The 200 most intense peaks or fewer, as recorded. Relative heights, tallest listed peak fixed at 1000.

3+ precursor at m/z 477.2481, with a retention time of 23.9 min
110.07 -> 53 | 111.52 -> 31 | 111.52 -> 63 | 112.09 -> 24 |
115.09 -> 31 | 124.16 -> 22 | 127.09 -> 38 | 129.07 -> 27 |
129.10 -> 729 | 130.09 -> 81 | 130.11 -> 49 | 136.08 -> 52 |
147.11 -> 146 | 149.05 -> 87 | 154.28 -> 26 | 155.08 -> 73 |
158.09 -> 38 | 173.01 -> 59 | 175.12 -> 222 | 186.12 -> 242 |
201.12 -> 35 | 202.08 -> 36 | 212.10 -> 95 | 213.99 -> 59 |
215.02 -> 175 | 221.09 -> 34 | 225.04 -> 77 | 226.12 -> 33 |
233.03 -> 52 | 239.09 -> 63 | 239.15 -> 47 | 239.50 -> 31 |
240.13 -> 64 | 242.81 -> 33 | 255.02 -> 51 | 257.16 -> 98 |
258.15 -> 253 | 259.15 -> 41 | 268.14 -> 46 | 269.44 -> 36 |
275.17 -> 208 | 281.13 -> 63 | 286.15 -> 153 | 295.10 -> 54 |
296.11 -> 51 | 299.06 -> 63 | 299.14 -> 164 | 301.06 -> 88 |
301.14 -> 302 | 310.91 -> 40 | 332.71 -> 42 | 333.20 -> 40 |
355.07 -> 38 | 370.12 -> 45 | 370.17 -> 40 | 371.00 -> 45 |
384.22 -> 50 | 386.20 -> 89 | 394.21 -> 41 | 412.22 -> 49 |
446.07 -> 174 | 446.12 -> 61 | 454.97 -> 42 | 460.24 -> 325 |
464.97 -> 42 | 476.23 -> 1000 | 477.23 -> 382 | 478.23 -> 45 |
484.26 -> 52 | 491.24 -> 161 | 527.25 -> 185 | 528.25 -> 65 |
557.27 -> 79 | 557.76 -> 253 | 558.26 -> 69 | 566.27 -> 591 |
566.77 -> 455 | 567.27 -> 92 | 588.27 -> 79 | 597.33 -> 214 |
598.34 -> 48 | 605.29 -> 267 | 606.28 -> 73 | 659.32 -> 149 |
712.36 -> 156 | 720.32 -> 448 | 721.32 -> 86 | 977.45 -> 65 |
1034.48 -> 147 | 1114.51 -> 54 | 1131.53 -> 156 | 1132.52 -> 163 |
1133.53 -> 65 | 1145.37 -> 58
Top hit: IGKPGGSLDNSEQK
Probability correct: 0.99
Runners-up: n/a
Modifications: none
Monoisotopic mass: 1428.7209 Da
Intensity explained: 50%
Source protein: Mitochondrial import inner membrane translocase subunit Tim13 (TIMM13, Q9Y5L4)
Precursor neutral mass: 1428.722 Da
Peak identities: 129.10 y1-H2O, 130.09 y1-NH3, 130.11 y1-H2O isotope, 147.11 y1, 202.08 internal-GGS, 212.10 internal-PGG, 257.16 y2-H2O, 258.15 y2-NH3, 259.15 y2-NH3 isotope, 275.17 y2, 299.14 internal-PGGS, 386.20 y3-H2O, 412.22 internal-PGGSL, 491.24 y4, 527.25 internal-PGGSLD, 528.25 internal-PGGSLD isotope, 557.27 y11-H2O++, 557.76 y11-NH3++, 558.26 y11-NH3++ isotope, 566.27 y11++, 566.77 y11++ isotope, 567.27 y11++ 2nd isotope, 588.27 y5-NH3, 597.33 b7, 605.29 y5, 720.32 y6, 721.32 y6 isotope, 977.45 y9, 1034.48 y10, 1131.53 y11, 1132.52 y11 isotope, 1133.53 y11 2nd isotope

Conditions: Species: Homo sapiens. The experiment used HCD for fragmentation.